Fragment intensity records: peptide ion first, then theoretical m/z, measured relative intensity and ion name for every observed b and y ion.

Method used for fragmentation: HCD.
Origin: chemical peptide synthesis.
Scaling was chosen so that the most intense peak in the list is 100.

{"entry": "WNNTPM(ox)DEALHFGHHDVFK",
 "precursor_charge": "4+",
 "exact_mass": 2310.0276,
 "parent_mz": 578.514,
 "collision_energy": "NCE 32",
 "ions": [[147.113, 100.0, "y1"], [197.128, 11.0, "y3 2+"], [294.181, 33.6, "y2"], [301.130, 36.5, "b2"], [323.171, 27.0, "y5 2+"], [375.186, 6.6, "y9 3+"], [393.250, 20.1, "y3"], [415.172, 5.3, "b3"], [493.746, 25.2, "y8 2+"], [508.277, 8.9, "y4"], [517.916, 7.3, "y13 3+"], [562.275, 56.9, "y9 2+"], [599.279, 95.9, "y15 3+"], [618.817, 24.2, "y10 2+"], [645.336, 24.4, "y5"], [654.336, 45.0, "y11 2+"], [718.857, 11.4, "y12 2+"], [776.371, 55.3, "y13 2+"], [782.394, 9.4, "y6"], [839.416, 30.6, "y7"], [849.888, 27.8, "y14 2+"], [898.415, 54.7, "y15 2+"], [986.484, 23.6, "y8"]]}

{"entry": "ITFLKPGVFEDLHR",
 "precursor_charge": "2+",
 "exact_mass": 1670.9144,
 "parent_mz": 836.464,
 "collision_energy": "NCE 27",
 "ions": [[175.119, 10.5, "y1"], [215.139, 3.7, "b2"], [362.207, 21.2, "b3"], [425.262, 6.9, "y3"], [475.292, 15.2, "b4"], [540.289, 3.0, "y4"], [599.322, 8.4, "y10 2+"], [603.386, 2.9, "b5"], [729.399, 2.6, "y12 2+"], [779.922, 3.0, "y13 2+"], [972.490, 3.9, "y8"], [1069.542, 100.0, "y9"], [1197.637, 11.7, "y10"], [1247.667, 3.1, "b11"]]}

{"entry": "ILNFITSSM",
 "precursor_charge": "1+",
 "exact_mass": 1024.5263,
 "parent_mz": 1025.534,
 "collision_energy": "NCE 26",
 "ions": [[150.058, 0.4, "y1"], [227.175, 3.5, "b2"], [237.090, 2.2, "y2"], [324.122, 2.4, "y3"], [341.218, 29.3, "b3"], [425.170, 6.2, "y4"], [488.287, 100.0, "b4"], [538.254, 8.7, "y5"], [601.371, 42.7, "b5"], [685.323, 3.4, "y6"], [702.419, 19.6, "b6"], [789.451, 8.0, "b7"], [799.365, 4.4, "y7"], [876.483, 7.3, "b8"], [912.450, 0.6, "y8"]]}

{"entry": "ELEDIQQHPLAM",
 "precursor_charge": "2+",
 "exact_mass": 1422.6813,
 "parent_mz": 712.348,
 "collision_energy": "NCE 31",
 "ions": [[150.058, 72.6, "y1"], [221.095, 57.0, "y2"], [243.134, 98.1, "b2"], [372.177, 10.7, "b3"], [431.232, 96.9, "y4"], [487.203, 51.2, "b4"], [568.291, 66.1, "y5"], [696.350, 28.5, "y6"], [824.408, 88.2, "y7"], [937.492, 59.1, "y8"], [993.464, 11.5, "b8"], [1052.519, 100.0, "y9"], [1181.562, 94.4, "y10"], [1203.600, 10.3, "b10"], [1274.638, 7.4, "b11"]]}

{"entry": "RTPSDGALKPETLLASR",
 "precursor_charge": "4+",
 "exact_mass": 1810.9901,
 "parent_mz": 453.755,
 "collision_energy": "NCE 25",
 "ions": [[167.098, 1.6, "y3 2+"], [175.119, 6.3, "y1"], [178.108, 1.1, "b3 2+"], [221.624, 0.6, "b4 2+"], [223.640, 18.4, "y4 2+"], [258.156, 8.3, "b2"], [262.151, 18.2, "y2"], [279.138, 1.4, "b5 2+"], [280.182, 3.1, "y5 2+"], [307.648, 2.8, "b6 2+"], [330.706, 0.4, "y6 2+"], [333.188, 99.3, "y3"], [343.167, 2.1, "b7 2+"], [395.227, 0.2, "y7 2+"], [399.709, 0.3, "b8 2+"], [418.554, 1.1, "b12 3+"], [442.241, 8.4, "b4"], [443.753, 3.7, "y8 2+"], [446.272, 100.0, "y4"], [456.249, 10.6, "b13 3+"], [463.756, 0.5, "b9 2+"], [507.801, 3.7, "y9 2+"], [512.283, 0.6, "b10 2+"], [518.954, 0.3, "y15 3+"], [557.268, 12.5, "b5"], [559.356, 8.7, "y5"], [564.343, 5.5, "y10 2+"], [576.804, 15.5, "b11 2+"], [599.861, 4.0, "y11 2+"], [614.289, 12.4, "b6"], [627.328, 57.6, "b12 2+"], [628.372, 8.8, "y12 2+"], [660.404, 1.5, "y6"], [683.870, 44.6, "b13 2+"], [685.326, 7.8, "b7"], [685.886, 6.6, "y13 2+"], [729.402, 1.2, "y14 2+"], [740.412, 2.0, "b14 2+"], [789.446, 0.3, "y7"], [798.410, 19.5, "b8"], [886.499, 9.3, "y8"], [926.505, 5.1, "b9"], [1014.594, 0.4, "y9"], [1152.601, 0.3, "b11"]]}

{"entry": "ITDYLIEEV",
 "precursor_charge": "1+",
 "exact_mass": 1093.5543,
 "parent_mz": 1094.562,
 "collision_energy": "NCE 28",
 "ions": [[118.086, 2.6, "y1"], [215.139, 7.3, "b2"], [247.129, 3.7, "y2"], [330.166, 17.9, "b3"], [376.171, 5.3, "y3"], [489.255, 4.7, "y4"], [493.229, 95.0, "b4"], [606.313, 100.0, "b5"], [719.397, 21.3, "b6"], [848.440, 10.9, "b7"], [977.483, 6.7, "b8"]]}

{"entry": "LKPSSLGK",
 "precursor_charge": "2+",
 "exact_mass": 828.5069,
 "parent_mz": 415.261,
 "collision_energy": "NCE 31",
 "ions": [[147.113, 24.6, "y1"], [204.134, 13.8, "y2"], [242.186, 9.2, "b2"], [294.671, 10.7, "y6 2+"], [313.697, 2.0, "b6 2+"], [317.218, 8.1, "y3"], [358.719, 5.0, "y7 2+"], [404.250, 8.0, "y4"], [491.282, 10.3, "y5"], [588.335, 100.0, "y6"], [626.387, 5.6, "b6"], [716.430, 2.1, "y7"]]}

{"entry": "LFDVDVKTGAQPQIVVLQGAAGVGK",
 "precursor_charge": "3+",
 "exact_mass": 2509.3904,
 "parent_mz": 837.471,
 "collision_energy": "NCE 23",
 "ions": [[147.113, 18.7, "y1"], [204.134, 42.9, "y2"], [261.160, 35.8, "b2"], [360.224, 16.4, "y4"], [376.187, 27.9, "b3"], [431.261, 15.8, "y5"], [475.255, 15.8, "b4"], [559.320, 75.8, "y7"], [590.282, 20.4, "b5"], [668.901, 100.0, "y14 2+"], [687.378, 44.7, "y8"], [689.350, 43.0, "b6"], [700.364, 71.5, "b13 2+"], [756.906, 53.1, "b14 2+"], [800.462, 88.8, "y9"], [806.441, 63.5, "b15 2+"], [855.975, 31.3, "b16 2+"], [899.531, 65.5, "y10"], [912.517, 20.4, "b17 2+"], [975.515, 22.7, "b9"], [998.599, 67.1, "y11"], [1018.579, 40.0, "y21 2+"], [1125.626, 44.6, "y23 2+"], [1174.610, 67.8, "b11"]]}

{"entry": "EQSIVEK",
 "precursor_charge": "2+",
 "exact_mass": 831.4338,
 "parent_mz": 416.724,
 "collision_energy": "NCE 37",
 "ions": [[147.113, 100.0, "y1"], [258.108, 3.9, "b2"], [276.155, 73.9, "y2"], [375.224, 82.9, "y3"], [488.308, 11.5, "y4"], [575.340, 29.2, "y5"]]}

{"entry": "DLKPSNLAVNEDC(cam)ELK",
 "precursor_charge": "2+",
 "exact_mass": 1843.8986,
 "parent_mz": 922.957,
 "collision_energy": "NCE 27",
 "ions": [[147.113, 6.2, "y1"], [229.118, 3.5, "b2"], [260.197, 9.4, "y2"], [357.213, 9.5, "b3"], [389.239, 2.0, "y3"], [454.266, 3.0, "b4"], [541.298, 2.3, "b5"], [549.270, 13.4, "y4"], [655.341, 2.9, "b6"], [664.297, 5.6, "y5"], [744.854, 25.5, "y13 2+"], [768.425, 6.5, "b7"], [793.340, 4.8, "y6"], [808.901, 38.2, "y14 2+"], [839.462, 3.7, "b8"], [849.904, 1.1, "b15 2+"], [865.443, 28.8, "y15 2+"], [907.383, 20.8, "y7"], [938.531, 6.7, "b9"], [1006.451, 15.6, "y8"], [1052.573, 1.5, "b10"], [1077.488, 21.7, "y9"], [1181.616, 2.2, "b11"], [1190.572, 6.8, "y10"], [1296.643, 4.8, "b12"], [1304.615, 3.3, "y11"], [1391.647, 6.2, "y12"], [1456.674, 0.8, "b13"], [1488.700, 100.0, "y13"], [1585.716, 3.9, "b14"], [1698.800, 2.4, "b15"]]}